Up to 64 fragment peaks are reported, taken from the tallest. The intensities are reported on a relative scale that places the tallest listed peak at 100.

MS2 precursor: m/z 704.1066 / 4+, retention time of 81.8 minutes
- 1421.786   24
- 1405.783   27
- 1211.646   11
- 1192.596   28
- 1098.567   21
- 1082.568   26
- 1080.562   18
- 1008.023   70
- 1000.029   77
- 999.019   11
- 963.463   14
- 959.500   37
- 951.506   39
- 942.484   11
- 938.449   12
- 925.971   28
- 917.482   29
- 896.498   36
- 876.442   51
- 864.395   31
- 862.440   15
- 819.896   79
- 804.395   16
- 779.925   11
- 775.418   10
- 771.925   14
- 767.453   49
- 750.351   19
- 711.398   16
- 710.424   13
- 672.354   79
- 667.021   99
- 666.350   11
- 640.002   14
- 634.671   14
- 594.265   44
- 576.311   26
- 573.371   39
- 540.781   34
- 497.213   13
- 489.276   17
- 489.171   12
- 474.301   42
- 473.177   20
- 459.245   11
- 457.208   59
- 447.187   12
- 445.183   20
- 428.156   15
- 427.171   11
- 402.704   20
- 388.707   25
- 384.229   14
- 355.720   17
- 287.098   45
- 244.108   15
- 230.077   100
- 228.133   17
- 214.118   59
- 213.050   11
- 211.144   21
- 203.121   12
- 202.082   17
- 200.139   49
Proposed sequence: RIEDLWELHPSFDIVVNC[+71.0371]SGLGSR
ID confidence: fairly high
PTMs: propionamide on C18 | Elemental formula: C124H193N35O38S | Precursor error: +0.2 ppm | Intensity explained: 16% | Bond coverage: 8 of 23 | From protein: D-aspartate oxidase (DDO, P31228) | Residues: 165-188 | Species: Bos taurus | Order not shown by the fragments: R1-H9, P10-D13, G20-R24
Explained peaks:
| m/z | ion |
|---|---|
| 489.276 | y5 |
| 576.311 | y6 |
| 750.351 | y7 |
| 819.896 | b13 2+ |
| 864.395 | y8 |
| 876.442 | b14 2+ |
| 925.971 | b15 2+ |
| 963.463 | y9 |
| 1192.596 | b9 |

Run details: The sample under study is from Bos taurus. Conditions of this sample: strain: German Holstein; material: kidney cortex and medulla; medium: total mixed ration, 15% crude protein. Protein cleavage by trypsin. Instrument: Q Exactive HF.